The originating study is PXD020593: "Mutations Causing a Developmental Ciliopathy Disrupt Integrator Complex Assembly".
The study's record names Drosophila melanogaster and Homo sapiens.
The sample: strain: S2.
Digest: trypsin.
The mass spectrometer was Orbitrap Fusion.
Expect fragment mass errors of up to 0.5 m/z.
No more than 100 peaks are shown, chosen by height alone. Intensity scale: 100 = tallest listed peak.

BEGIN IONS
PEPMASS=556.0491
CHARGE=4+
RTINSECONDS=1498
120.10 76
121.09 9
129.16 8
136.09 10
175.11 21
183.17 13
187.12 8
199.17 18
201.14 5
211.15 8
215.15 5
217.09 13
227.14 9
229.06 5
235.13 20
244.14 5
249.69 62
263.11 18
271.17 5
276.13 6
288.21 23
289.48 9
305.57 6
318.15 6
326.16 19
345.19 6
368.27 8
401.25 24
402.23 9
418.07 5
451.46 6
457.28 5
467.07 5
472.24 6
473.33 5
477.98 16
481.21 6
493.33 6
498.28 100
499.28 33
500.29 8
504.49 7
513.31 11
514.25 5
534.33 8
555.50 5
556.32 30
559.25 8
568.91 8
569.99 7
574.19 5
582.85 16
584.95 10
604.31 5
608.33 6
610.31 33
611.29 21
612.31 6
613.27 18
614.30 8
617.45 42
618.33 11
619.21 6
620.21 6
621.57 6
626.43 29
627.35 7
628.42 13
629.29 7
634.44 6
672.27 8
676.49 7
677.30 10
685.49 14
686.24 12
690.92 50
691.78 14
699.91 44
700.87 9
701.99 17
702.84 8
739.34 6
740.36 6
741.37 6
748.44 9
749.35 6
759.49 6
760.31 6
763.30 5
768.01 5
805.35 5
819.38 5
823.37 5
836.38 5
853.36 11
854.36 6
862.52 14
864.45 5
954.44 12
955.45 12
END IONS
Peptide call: LLEHNGVTYHSFPLDPIIR
Estimated probability: 0.99
Other contenders: nothing close
Mods: none; Molecular formula: C103H157N27O28; Monoisotopic mass: 2220.1691 Da; Precursor error: -0.8 ppm; Matched intensity: 49%; Bond coverage: 13 of 18; From protein: Protein MBD-R2 (MBD-R2, Q9VGA4); Taxon: Drosophila melanogaster; Order taken from the database: E3-H4, N5-V7, Y9-H10
Peak labels: [(120.10, "Imm-F"), (136.09, "Imm-Y"), (175.11, "y1"), (199.17, "a2"), (227.14, "b2"), (249.69, "y4 2+"), (271.17, "y2-NH3"), (288.21, "y2"), (401.25, "y3"), (402.23, "y3 isotope"), (493.33, "b4"), (498.28, "y4"), (499.28, "y4 isotope"), (582.85, "b10 2+"), (613.27, "y5"), (614.30, "y5 isotope"), (617.45, "b11-H2O 2+"), (626.43, "b11 2+"), (690.92, "b12-H2O 2+"), (699.91, "b12 2+"), (748.44, "b13 2+"), (763.30, "b7"), (853.36, "b15-H2O 2+"), (862.52, "b15 2+"), (864.45, "b8")]